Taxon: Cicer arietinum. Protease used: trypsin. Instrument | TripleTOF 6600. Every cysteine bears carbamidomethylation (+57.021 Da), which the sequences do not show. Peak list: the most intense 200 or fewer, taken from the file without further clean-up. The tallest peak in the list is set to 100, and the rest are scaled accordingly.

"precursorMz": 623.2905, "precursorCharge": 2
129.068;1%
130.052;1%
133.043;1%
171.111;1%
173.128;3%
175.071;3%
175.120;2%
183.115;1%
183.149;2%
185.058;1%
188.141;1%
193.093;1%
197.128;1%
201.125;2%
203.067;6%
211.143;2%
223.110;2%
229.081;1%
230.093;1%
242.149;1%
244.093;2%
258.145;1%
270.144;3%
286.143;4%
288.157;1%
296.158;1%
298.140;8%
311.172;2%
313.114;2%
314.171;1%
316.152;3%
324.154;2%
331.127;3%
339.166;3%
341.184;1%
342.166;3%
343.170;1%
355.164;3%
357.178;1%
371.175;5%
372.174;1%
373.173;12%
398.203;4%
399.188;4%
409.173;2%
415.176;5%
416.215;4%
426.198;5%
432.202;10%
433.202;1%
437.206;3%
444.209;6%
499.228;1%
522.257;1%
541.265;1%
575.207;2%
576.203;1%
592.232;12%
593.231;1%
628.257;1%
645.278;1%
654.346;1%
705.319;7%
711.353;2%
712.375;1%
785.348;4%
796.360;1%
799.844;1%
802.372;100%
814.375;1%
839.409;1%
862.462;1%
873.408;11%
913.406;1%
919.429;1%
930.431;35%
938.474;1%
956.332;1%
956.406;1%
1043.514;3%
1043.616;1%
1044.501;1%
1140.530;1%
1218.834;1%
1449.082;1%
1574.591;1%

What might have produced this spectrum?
{"DSLGAPLCPCR": "99%"}

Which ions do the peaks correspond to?
y1 +R = 175.12 | y3 +PC = 432.20 | y4 +C = 592.23 | y5 +L = 705.32 | y6 +P = 802.37 | y7 +A = 873.41 | y7++ = 437.21 | y8 +G = 930.43 | y9 +L = 1043.51 | y9++ = 522.26 | b2 +DS = 203.07 | b3 +L = 316.15 | b4 +G = 373.17 | b5 +A = 444.21 | b6 +P = 541.27 | b7 +L = 654.35 | b8 +C = 814.38 | y3-NH3 = 415.18 | y4-NH3 = 575.21 | y6-NH3 = 785.35 | y8-NH3 = 913.41 | b2-H2O = 185.06 | b3-H2O = 298.14 | b4-H2O = 355.16 | b5-H2O = 426.20 | b8-H2O = 796.36 | a2 = 175.07 | a3 = 288.16 | a5 = 416.22 | internal GA = 129.07 | internal LG = 171.11 | internal SL-CO = 173.13 | internal SL-H2O = 183.12 | internal PL-CO = 183.15 | internal SL = 201.13 | internal PL = 211.14 | internal LGA = 242.15 | internal SLG = 258.15 | internal PLC = 371.18 | internal PLCPC = 628.26 | imm C(cam) = 133.04 | y3 isotope = 433.20 | y4 isotope = 593.23